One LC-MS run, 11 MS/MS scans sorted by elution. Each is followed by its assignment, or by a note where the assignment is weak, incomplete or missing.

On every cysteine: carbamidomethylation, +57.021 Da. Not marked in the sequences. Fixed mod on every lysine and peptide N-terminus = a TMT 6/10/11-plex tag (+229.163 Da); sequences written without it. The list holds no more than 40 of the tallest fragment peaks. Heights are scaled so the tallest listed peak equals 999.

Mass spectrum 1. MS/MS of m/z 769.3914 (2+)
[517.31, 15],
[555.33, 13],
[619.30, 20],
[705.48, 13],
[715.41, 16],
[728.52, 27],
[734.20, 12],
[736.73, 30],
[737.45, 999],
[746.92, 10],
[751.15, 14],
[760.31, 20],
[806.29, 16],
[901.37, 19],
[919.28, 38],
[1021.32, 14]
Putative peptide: ASETSTIPAM[Oxidation]ER - highly likely, 90%
Precursor error: +1.7 ppm | Bonds covered: 1 of 11 | Taxon: Homo sapiens
Peaks accounted for:
[517.31, 15] <?>,
[555.33, 13] <?>,
[619.30, 20] <y5>,
[705.48, 13] <?>,
[715.41, 16] <?>,
[728.52, 27] <?>,
[734.20, 12] <?>,
[736.73, 30] <?>,
[737.45, 999] <?>,
[746.92, 10] <?>,
[751.15, 14] <?>,
[760.31, 20] <?>,
[806.29, 16] <?>,
[901.37, 19] <?>,
[919.28, 38] <b7>,
[1021.32, 14] <?>

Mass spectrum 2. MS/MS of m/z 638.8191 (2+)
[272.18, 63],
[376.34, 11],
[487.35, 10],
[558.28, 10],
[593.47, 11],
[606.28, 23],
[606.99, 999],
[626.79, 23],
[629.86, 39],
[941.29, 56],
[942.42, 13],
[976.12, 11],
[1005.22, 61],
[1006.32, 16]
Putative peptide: AWAGGM[Oxidation]GEPR - highly likely, 90%
Precursor error: +0.3 ppm | Bonds covered: 3 of 9 | Taxon: Homo sapiens
Peaks accounted for:
[272.18, 63] <y2>,
[376.34, 11] <?>,
[487.35, 10] <b2>,
[558.28, 10] <b3>,
[593.47, 11] <?>,
[606.28, 23] <?>,
[606.99, 999] <?>,
[626.79, 23] <?>,
[629.86, 39] <precursor-H2O++>,
[941.29, 56] <?>,
[942.42, 13] <?>,
[976.12, 11] <?>,
[1005.22, 61] <b8>,
[1006.32, 16] <b8 13C>

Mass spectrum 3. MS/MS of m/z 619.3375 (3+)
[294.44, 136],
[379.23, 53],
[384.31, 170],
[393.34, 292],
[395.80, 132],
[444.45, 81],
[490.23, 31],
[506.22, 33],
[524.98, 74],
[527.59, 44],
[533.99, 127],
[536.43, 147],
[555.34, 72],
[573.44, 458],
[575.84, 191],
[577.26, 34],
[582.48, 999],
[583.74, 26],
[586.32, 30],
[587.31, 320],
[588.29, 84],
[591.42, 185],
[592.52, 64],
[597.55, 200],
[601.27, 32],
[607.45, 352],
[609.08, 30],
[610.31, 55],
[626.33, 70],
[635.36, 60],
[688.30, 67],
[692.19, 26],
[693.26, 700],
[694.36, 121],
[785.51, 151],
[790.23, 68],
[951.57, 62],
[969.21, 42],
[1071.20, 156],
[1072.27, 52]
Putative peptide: M[Oxidation]TGSAPPPSPTPNK - almost certain, 99%
Precursor error: -0.5 ppm | Bonds covered: 7 of 13 | Taxon: Homo sapiens
Peaks accounted for:
[294.44, 136] <y3++>,
[379.23, 53] <?>,
[384.31, 170] <?>,
[393.34, 292] <y5++>,
[395.80, 132] <b6++>,
[444.45, 81] <b7++>,
[490.23, 31] <y2>,
[506.22, 33] <?>,
[524.98, 74] <?>,
[527.59, 44] <?>,
[533.99, 127] <y8++>,
[536.43, 147] <b9++>,
[555.34, 72] <?>,
[573.44, 458] <y9-H2O++>,
[575.84, 191] <b10-H2O++>,
[577.26, 34] <?>,
[582.48, 999] <y9++>,
[583.74, 26] <?>,
[586.32, 30] <?>,
[587.31, 320] <y3>,
[588.29, 84] <y3 13C>,
[591.42, 185] <?>,
[592.52, 64] <?>,
[597.55, 200] <?>,
[601.27, 32] <?>,
[607.45, 352] <?>,
[609.08, 30] <?>,
[610.31, 55] <?>,
[626.33, 70] <b11-H2O++>,
[635.36, 60] <b11++>,
[688.30, 67] <y4>,
[692.19, 26] <?>,
[693.26, 700] <b5>,
[694.36, 121] <b5 13C>,
[785.51, 151] <y5>,
[790.23, 68] <b6>,
[951.57, 62] <?>,
[969.21, 42] <?>,
[1071.20, 156] <b9>,
[1072.27, 52] <b9 13C>

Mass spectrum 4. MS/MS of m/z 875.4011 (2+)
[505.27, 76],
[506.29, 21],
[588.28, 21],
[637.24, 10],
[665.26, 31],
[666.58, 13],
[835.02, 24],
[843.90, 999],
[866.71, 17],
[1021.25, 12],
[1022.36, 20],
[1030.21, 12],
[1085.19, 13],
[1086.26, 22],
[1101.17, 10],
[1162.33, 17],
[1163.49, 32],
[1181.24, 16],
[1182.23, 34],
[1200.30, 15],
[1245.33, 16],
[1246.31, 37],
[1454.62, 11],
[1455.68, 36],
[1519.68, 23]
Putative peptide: CDCPPGLAVGM[Oxidation]DGR - about even, 60%
Peaks accounted for:
[505.27, 76] <b2>,
[506.29, 21] <b2 13C>,
[588.28, 21] <?>,
[637.24, 10] <?>,
[665.26, 31] <b3>,
[666.58, 13] <?>,
[835.02, 24] <?>,
[843.90, 999] <?>,
[866.71, 17] <?>,
[1021.25, 12] <?>,
[1022.36, 20] <?>,
[1030.21, 12] <?>,
[1085.19, 13] <?>,
[1086.26, 22] <?>,
[1101.17, 10] <?>,
[1162.33, 17] <?>,
[1163.49, 32] <?>,
[1181.24, 16] <?>,
[1182.23, 34] <?>,
[1200.30, 15] <?>,
[1245.33, 16] <?>,
[1246.31, 37] <?>,
[1454.62, 11] <?>,
[1455.68, 36] <?>,
[1519.68, 23] <?>

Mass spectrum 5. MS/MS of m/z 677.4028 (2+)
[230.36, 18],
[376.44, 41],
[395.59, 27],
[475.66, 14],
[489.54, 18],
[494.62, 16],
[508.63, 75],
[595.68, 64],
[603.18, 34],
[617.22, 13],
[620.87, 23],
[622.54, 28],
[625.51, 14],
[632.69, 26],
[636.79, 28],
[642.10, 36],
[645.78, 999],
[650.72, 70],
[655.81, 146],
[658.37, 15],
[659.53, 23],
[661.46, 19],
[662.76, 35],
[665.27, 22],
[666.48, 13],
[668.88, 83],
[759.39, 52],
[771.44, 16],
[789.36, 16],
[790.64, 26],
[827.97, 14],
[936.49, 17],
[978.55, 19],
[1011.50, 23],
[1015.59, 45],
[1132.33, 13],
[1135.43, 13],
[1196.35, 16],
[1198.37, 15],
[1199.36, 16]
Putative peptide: GGM[Oxidation]QIFVK - about even, 55%; or GQM[Oxidation]GIFVK - less likely, 5%; or HGDRSPVK - less likely, 5%
Peaks accounted for (first sequence):
[230.36, 18] <?>,
[376.44, 41] <y1>,
[395.59, 27] <?>,
[475.66, 14] <?>,
[489.54, 18] <?>,
[494.62, 16] <?>,
[508.63, 75] <?>,
[595.68, 64] <?>,
[603.18, 34] <?>,
[617.22, 13] <?>,
[620.87, 23] <?>,
[622.54, 28] <y3>,
[625.51, 14] <?>,
[632.69, 26] <?>,
[636.79, 28] <?>,
[642.10, 36] <?>,
[645.78, 999] <?>,
[650.72, 70] <?>,
[655.81, 146] <?>,
[658.37, 15] <?>,
[659.53, 23] <?>,
[661.46, 19] <?>,
[662.76, 35] <?>,
[665.27, 22] <?>,
[666.48, 13] <?>,
[668.88, 83] <?>,
[759.39, 52] <?>,
[771.44, 16] <?>,
[789.36, 16] <?>,
[790.64, 26] <?>,
[827.97, 14] <?>,
[936.49, 17] <?>,
[978.55, 19] <?>,
[1011.50, 23] <?>,
[1015.59, 45] <?>,
[1132.33, 13] <?>,
[1135.43, 13] <?>,
[1196.35, 16] <?>,
[1198.37, 15] <?>,
[1199.36, 16] <?>

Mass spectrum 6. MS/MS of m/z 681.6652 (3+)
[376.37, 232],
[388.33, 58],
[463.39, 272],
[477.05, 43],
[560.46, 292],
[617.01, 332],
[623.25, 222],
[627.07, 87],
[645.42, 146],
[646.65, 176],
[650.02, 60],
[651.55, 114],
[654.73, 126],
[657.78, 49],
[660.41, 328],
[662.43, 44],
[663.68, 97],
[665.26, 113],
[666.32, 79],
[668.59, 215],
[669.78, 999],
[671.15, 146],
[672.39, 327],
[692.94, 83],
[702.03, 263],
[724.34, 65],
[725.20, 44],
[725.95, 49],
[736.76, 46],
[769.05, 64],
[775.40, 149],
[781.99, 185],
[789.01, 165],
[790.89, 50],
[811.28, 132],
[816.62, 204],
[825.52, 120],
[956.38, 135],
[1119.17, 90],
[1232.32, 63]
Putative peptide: AEM[Oxidation]YSEYLSTCSK - highly likely, 90%
Precursor error: -0.2 ppm | Bonds covered: 7 of 12 | Taxon: Homo sapiens
Peaks accounted for:
[376.37, 232] <y1>,
[388.33, 58] <?>,
[463.39, 272] <y2>,
[477.05, 43] <?>,
[560.46, 292] <b7++>,
[617.01, 332] <b8++>,
[623.25, 222] <y3>,
[627.07, 87] <?>,
[645.42, 146] <?>,
[646.65, 176] <?>,
[650.02, 60] <?>,
[651.55, 114] <?>,
[654.73, 126] <?>,
[657.78, 49] <?>,
[660.41, 328] <b9++>,
[662.43, 44] <?>,
[663.68, 97] <?>,
[665.26, 113] <?>,
[666.32, 79] <?>,
[668.59, 215] <?>,
[669.78, 999] <?>,
[671.15, 146] <?>,
[672.39, 327] <?>,
[692.94, 83] <?>,
[702.03, 263] <b10-H2O++>,
[724.34, 65] <y4>,
[725.20, 44] <?>,
[725.95, 49] <?>,
[736.76, 46] <?>,
[769.05, 64] <?>,
[775.40, 149] <?>,
[781.99, 185] <b11-H2O++>,
[789.01, 165] <?>,
[790.89, 50] <b11++>,
[811.28, 132] <y5>,
[816.62, 204] <?>,
[825.52, 120] <b12-H2O++>,
[956.38, 135] <b6>,
[1119.17, 90] <?>,
[1232.32, 63] <b8>

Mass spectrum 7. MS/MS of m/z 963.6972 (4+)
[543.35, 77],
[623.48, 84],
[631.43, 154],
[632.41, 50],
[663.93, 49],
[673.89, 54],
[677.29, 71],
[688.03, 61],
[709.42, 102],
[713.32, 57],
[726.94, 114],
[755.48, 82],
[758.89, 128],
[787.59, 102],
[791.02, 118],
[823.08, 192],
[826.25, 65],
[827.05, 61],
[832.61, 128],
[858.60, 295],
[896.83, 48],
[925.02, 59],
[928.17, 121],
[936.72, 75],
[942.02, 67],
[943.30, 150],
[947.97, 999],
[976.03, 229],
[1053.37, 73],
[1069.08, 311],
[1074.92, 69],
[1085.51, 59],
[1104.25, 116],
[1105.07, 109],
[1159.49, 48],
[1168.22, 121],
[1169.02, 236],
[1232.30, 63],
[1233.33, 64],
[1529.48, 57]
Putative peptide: FRM[Oxidation]DACCCAVGAAWGTECEECPKPGTK - almost certain, 99%
Precursor error: -1.0 ppm | Bonds covered: 14 of 26 | Taxon: Homo sapiens
Peaks accounted for:
[543.35, 77] <y6++>,
[623.48, 84] <y7++>,
[631.43, 154] <y4>,
[632.41, 50] <y4 13C>,
[663.93, 49] <?>,
[673.89, 54] <b8++>,
[677.29, 71] <?>,
[688.03, 61] <y8++>,
[709.42, 102] <b9++>,
[713.32, 57] <y14+++>,
[726.94, 114] <?>,
[755.48, 82] <?>,
[758.89, 128] <b10++>,
[787.59, 102] <b11++>,
[791.02, 118] <?>,
[823.08, 192] <b12++>,
[826.25, 65] <?>,
[827.05, 61] <?>,
[832.61, 128] <y10++>,
[858.60, 295] <b13++>,
[896.83, 48] <?>,
[925.02, 59] <?>,
[928.17, 121] <?>,
[936.72, 75] <?>,
[942.02, 67] <?>,
[943.30, 150] <?>,
[947.97, 999] <y12++>,
[976.03, 229] <y13++>,
[1053.37, 73] <?>,
[1069.08, 311] <y14++>,
[1074.92, 69] <?>,
[1085.51, 59] <y6>,
[1104.25, 116] <?>,
[1105.07, 109] <?>,
[1159.49, 48] <?>,
[1168.22, 121] <?>,
[1169.02, 236] <y17++>,
[1232.30, 63] <?>,
[1233.33, 64] <?>,
[1529.48, 57] <y23++>

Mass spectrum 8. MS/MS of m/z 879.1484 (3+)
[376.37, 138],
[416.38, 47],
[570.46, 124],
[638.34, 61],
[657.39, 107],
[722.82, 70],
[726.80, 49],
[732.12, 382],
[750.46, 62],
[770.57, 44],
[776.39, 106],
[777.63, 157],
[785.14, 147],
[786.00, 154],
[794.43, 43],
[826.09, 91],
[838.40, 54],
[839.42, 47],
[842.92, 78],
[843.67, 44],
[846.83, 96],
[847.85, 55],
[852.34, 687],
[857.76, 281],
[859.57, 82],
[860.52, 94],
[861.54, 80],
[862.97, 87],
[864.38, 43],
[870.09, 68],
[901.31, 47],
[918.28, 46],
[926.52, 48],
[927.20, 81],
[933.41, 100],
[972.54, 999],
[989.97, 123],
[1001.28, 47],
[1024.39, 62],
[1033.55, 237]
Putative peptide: EKDSPTPETFQM[Oxidation]LSPPK - almost certain, 99%
Precursor error: +1.9 ppm | Bonds covered: 6 of 16
Peaks accounted for:
[376.37, 138] <y1>,
[416.38, 47] <b3++>,
[570.46, 124] <y3>,
[638.34, 61] <?>,
[657.39, 107] <y4>,
[722.82, 70] <?>,
[726.80, 49] <?>,
[732.12, 382] <?>,
[750.46, 62] <?>,
[770.57, 44] <y5>,
[776.39, 106] <?>,
[777.63, 157] <?>,
[785.14, 147] <?>,
[786.00, 154] <?>,
[794.43, 43] <?>,
[826.09, 91] <?>,
[838.40, 54] <?>,
[839.42, 47] <?>,
[842.92, 78] <?>,
[843.67, 44] <?>,
[846.83, 96] <?>,
[847.85, 55] <?>,
[852.34, 687] <?>,
[857.76, 281] <?>,
[859.57, 82] <y13++>,
[860.52, 94] <?>,
[861.54, 80] <?>,
[862.97, 87] <?>,
[864.38, 43] <?>,
[870.09, 68] <?>,
[901.31, 47] <?>,
[918.28, 46] <?>,
[926.52, 48] <?>,
[927.20, 81] <?>,
[933.41, 100] <b12++>,
[972.54, 999] <?>,
[989.97, 123] <b13++>,
[1001.28, 47] <?>,
[1024.39, 62] <?>,
[1033.55, 237] <b14++>

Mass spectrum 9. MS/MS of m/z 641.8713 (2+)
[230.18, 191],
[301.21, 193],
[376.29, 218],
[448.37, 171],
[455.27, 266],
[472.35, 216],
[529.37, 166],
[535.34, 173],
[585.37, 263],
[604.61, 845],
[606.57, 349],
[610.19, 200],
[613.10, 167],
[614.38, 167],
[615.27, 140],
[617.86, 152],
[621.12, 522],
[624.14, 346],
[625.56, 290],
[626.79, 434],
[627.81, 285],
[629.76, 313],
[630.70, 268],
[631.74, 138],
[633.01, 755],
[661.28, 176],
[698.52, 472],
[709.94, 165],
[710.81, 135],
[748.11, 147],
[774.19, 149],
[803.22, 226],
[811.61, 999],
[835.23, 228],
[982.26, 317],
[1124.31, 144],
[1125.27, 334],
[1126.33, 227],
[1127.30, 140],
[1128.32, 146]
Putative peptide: AFSYLPSLR - almost certain, 99%
Precursor error: -0.3 ppm | Bonds covered: 5 of 8 | Taxon: Homo sapiens
Peaks accounted for:
[230.18, 191] <?>,
[301.21, 193] <b1>,
[376.29, 218] <?>,
[448.37, 171] <b2>,
[455.27, 266] <y4-NH3>,
[472.35, 216] <y4>,
[529.37, 166] <?>,
[535.34, 173] <b3>,
[585.37, 263] <y5>,
[604.61, 845] <?>,
[606.57, 349] <?>,
[610.19, 200] <?>,
[613.10, 167] <?>,
[614.38, 167] <?>,
[615.27, 140] <?>,
[617.86, 152] <?>,
[621.12, 522] <?>,
[624.14, 346] <?>,
[625.56, 290] <?>,
[626.79, 434] <?>,
[627.81, 285] <?>,
[629.76, 313] <?>,
[630.70, 268] <?>,
[631.74, 138] <?>,
[633.01, 755] <precursor-H2O++>,
[661.28, 176] <?>,
[698.52, 472] <b4>,
[709.94, 165] <?>,
[710.81, 135] <?>,
[748.11, 147] <?>,
[774.19, 149] <?>,
[803.22, 226] <?>,
[811.61, 999] <b5>,
[835.23, 228] <y7>,
[982.26, 317] <y8>,
[1124.31, 144] <?>,
[1125.27, 334] <?>,
[1126.33, 227] <?>,
[1127.30, 140] <?>,
[1128.32, 146] <?>

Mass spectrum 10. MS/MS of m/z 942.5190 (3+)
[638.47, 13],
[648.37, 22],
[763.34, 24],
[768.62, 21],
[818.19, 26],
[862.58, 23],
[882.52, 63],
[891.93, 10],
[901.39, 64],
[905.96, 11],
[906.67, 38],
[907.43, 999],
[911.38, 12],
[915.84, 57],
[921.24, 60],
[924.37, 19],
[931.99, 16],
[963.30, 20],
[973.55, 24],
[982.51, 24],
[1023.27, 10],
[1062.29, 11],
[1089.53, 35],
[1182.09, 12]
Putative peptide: KNWFGPSPYVEVTVDGQSK - almost certain, 99%
Precursor error: -0.6 ppm | Bonds covered: 6 of 18 | Taxon: Homo sapiens
Peaks accounted for:
[638.47, 13] <?>,
[648.37, 22] <y4>,
[763.34, 24] <y5>,
[768.62, 21] <b9++>,
[818.19, 26] <b10++>,
[862.58, 23] <y6>,
[882.52, 63] <b11++>,
[891.93, 10] <?>,
[901.39, 64] <?>,
[905.96, 11] <?>,
[906.67, 38] <?>,
[907.43, 999] <?>,
[911.38, 12] <?>,
[915.84, 57] <?>,
[921.24, 60] <?>,
[924.37, 19] <?>,
[931.99, 16] <?>,
[963.30, 20] <?>,
[973.55, 24] <b13-H2O++>,
[982.51, 24] <b13++>,
[1023.27, 10] <?>,
[1062.29, 11] <?>,
[1089.53, 35] <b15++>,
[1182.09, 12] <?>

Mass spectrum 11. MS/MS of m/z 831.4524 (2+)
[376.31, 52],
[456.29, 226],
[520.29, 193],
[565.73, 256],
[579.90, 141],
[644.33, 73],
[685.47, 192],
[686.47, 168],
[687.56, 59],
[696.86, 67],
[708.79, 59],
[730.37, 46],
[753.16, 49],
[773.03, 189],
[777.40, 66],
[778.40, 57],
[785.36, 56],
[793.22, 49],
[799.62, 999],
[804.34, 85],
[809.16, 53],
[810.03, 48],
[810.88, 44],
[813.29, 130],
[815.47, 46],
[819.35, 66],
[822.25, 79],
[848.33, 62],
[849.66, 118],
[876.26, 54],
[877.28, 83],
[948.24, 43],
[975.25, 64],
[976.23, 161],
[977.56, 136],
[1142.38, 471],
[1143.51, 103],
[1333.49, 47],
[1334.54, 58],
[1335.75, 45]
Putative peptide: VLLEELTDPTM[Oxidation]R - highly likely, 90%
Precursor error: -0.4 ppm | Bonds covered: 3 of 11 | Taxon: Homo sapiens
Peaks accounted for:
[376.31, 52] <?>,
[456.29, 226] <?>,
[520.29, 193] <y4>,
[565.73, 256] <?>,
[579.90, 141] <?>,
[644.33, 73] <?>,
[685.47, 192] <?>,
[686.47, 168] <?>,
[687.56, 59] <?>,
[696.86, 67] <?>,
[708.79, 59] <?>,
[730.37, 46] <?>,
[753.16, 49] <?>,
[773.03, 189] <?>,
[777.40, 66] <?>,
[778.40, 57] <?>,
[785.36, 56] <a5>,
[793.22, 49] <?>,
[799.62, 999] <?>,
[804.34, 85] <?>,
[809.16, 53] <?>,
[810.03, 48] <?>,
[810.88, 44] <?>,
[813.29, 130] <b5>,
[815.47, 46] <?>,
[819.35, 66] <?>,
[822.25, 79] <?>,
[848.33, 62] <?>,
[849.66, 118] <?>,
[876.26, 54] <?>,
[877.28, 83] <?>,
[948.24, 43] <?>,
[975.25, 64] <?>,
[976.23, 161] <?>,
[977.56, 136] <?>,
[1142.38, 471] <b8>,
[1143.51, 103] <b8 13C>,
[1333.49, 47] <y11>,
[1334.54, 58] <?>,
[1335.75, 45] <?>

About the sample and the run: Species of origin: Homo sapiens. Experimental condition: run type: fraction series; material: hiPSC-derived pancreatic endocrine cells and adult pancreatic islets (mixed in TMT pool); extract: basic pH reversed-phase peptide fraction. Peptides were produced with trypsin as the protease. Spectra were recorded on Orbitrap Fusion using CID fragmentation. Expect fragment mass errors of up to 0.5 m/z.